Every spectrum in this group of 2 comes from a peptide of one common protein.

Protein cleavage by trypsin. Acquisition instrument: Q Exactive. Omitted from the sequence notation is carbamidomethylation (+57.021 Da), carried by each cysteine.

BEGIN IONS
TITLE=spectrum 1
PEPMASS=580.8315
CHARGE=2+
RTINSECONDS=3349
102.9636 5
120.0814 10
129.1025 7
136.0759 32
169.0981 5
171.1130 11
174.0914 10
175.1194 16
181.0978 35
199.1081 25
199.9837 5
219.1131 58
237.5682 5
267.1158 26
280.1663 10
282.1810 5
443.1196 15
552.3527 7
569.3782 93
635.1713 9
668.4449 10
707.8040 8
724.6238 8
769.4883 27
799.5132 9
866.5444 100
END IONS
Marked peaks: 136.08 is immonium Y, 169.10 is int. PA, 171.11 is int. PT-CO, 175.12 is y1, 181.10 is int. PT-H2O, 199.11 is int. PT, 267.12 is a2, 282.18 is int. PAL, 552.35 is y5-NH3, 569.38 is y5, 668.44 is y6, 769.49 is y7, 866.54 is y8
Assignment: YMPTVPALIR
Probability: 99%

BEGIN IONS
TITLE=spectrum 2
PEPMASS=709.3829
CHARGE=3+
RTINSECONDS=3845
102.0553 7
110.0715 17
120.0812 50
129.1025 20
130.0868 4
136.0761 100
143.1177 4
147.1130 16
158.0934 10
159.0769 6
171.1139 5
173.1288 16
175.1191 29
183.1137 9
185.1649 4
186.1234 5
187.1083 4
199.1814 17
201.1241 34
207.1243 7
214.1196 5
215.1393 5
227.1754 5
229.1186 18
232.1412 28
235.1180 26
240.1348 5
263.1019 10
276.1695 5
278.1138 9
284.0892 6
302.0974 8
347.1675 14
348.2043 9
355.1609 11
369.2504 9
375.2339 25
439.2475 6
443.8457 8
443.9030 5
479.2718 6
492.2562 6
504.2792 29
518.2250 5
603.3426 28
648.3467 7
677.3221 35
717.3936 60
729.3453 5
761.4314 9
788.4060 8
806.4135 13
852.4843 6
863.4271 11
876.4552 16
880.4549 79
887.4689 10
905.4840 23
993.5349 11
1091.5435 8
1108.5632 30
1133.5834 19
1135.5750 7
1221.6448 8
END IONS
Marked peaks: 102.06 is immonium E, 110.07 is immonium H, 136.08 is immonium Y, 158.09 is y1-NH3, 173.13 is int. SI-CO, 175.12 is y1, 183.11 is int. SI-H2O, 186.12 is int. NV-CO, 187.11 is int. SV, 201.12 is int. SI, 207.12 is int. PH-CO, 214.12 is int. NV, 229.12 is int. ID, 235.12 is int. PH, 240.13 is b3-H2O, 278.11 is int. YN, 348.20 is int. IPH, 375.23 is y3, 492.26 is b5, 504.28 is y4, 603.34 is y5, 648.35 is int. PHINSV, 717.39 is y6, 788.41 is b8-H2O, 806.41 is b8, 863.43 is y7-NH3, 876.46 is b16^2+, 880.45 is y7, 887.47 is b9-H2O, 905.48 is b9, 993.53 is y8, 1091.54 is y9-NH3, 1108.56 is y9, 1133.58 is b11, 1221.64 is y10
Assignment: GSIPHINSVIDIYNVESLR
Probability: 99%

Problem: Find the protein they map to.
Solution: B3/B4 tRNA-binding domain-containing protein (HMPREF9195_00826, A0AA87NMK3, Treponema medium).

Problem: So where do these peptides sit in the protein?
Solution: YMPTVPALIR (77-86), GSIPHINSVIDIYNVESLR (92-110).

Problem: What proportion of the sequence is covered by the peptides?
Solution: Together they cover 29 out of 224 residues (13%).